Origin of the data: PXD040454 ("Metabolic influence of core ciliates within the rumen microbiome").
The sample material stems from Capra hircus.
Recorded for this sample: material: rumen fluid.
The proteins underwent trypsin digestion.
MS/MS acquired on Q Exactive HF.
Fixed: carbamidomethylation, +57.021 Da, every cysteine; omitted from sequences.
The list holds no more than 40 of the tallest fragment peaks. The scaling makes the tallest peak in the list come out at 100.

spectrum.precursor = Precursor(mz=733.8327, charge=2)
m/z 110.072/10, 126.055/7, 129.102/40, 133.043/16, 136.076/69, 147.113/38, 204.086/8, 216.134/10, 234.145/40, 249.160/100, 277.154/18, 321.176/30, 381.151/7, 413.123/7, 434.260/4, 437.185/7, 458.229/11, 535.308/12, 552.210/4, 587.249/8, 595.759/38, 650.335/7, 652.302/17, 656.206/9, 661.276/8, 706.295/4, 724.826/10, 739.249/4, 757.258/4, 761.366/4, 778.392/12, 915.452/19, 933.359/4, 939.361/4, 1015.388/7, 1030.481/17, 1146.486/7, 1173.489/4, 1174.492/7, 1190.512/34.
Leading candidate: YICDHQDTLSSK, 99%
Modified residues: only the fixed ones | Calculated mass: 1465.6507 Da | Precursor mass error: +0.1 ppm | Explained intensity: 91% | Residues whose order the peaks leave open: none
Matched peaks:
m/z 110.072/10 imm. H, 126.055/7 ?, 129.102/40 y1-H2O, 133.043/16 imm. C(cam), 136.076/69 imm. Y, 147.113/38 y1, 204.086/8 ?, 216.134/10 y2-H2O, 234.145/40 y2, 249.160/100 a2, 277.154/18 b2, 321.176/30 y3, 381.151/7 DHQ internal, 413.123/7 CDH internal, 434.260/4 y4, 437.185/7 b3, 458.229/11 y8²⁺, 535.308/12 y5, 552.210/4 b4, 587.249/8 y10-NH3²⁺, 595.759/38 y10²⁺, 650.335/7 y6, 652.302/17 y11²⁺, 656.206/9 ?, 661.276/8 ?, 706.295/4 ?, 724.826/10 precursor-H2O²⁺, 739.249/4 ?, 757.258/4 ?, 761.366/4 y7-NH3, 778.392/12 y7, 915.452/19 y8, 933.359/4 ?, 939.361/4 ?, 1015.388/7 b8-H2O, 1030.481/17 y9, 1146.486/7 b9, 1173.489/4 y10-NH3, 1174.492/7 ?, 1190.512/34 y10.